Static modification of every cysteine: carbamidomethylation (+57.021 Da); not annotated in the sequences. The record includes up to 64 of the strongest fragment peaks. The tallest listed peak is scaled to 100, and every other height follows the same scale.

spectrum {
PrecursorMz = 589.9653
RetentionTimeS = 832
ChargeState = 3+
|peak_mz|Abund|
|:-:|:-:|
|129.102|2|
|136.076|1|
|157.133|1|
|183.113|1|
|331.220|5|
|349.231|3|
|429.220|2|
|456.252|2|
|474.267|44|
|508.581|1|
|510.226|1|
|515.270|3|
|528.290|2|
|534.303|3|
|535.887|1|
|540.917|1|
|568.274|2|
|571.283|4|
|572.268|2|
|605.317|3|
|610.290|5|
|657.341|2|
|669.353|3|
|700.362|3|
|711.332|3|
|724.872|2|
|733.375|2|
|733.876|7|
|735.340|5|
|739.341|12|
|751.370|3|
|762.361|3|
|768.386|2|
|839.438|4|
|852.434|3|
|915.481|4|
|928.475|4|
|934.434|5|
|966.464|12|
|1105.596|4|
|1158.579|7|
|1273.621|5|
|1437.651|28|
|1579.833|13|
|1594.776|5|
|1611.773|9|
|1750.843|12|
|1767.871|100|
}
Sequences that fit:
  (pyro)-QVQRDELNQEVDRR | 0.90
Modifications: cyclisation to pyroglutamate on the N-terminus
Molecular formula: C71H118N26O27
Theoretical neutral mass: 1766.8660 Da
Precursor mass error: +4.6 ppm
Explained intensity: 54%
Backbone bonds with an ion: 6 of 13
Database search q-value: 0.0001
Protein match: BRO1 domain-containing protein (CHLRE_01g004350v5, A0A2K3E4X9)
Position in protein: 706-719
Ions assigned: {"a2": 183.113, "y2": 331.220, "y3-NH3": 429.220, "y8++": 515.270, "y4-NH3": 528.290, "y9-NH3++": 571.283, "b5": 610.290, "y5-NH3": 657.341, "b6": 739.341, "b7": 852.434, "b8": 966.464, "y9": 1158.579, "y10": 1273.621, "b12": 1437.651, "precursor": 1767.871}

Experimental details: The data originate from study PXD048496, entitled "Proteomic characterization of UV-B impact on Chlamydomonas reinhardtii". Organism of origin: Chlamydomonas reinhardtii. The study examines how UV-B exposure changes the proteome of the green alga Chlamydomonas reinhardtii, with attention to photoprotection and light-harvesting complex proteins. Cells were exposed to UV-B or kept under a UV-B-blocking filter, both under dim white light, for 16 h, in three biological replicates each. The sample: material: cells, membrane-enriched pellet; treatment: UV-B; time: 16 h; medium: High Salt Medium. The peptides result from digestion with trypsin. The experiment used Q Exactive HF as its mass spectrometer.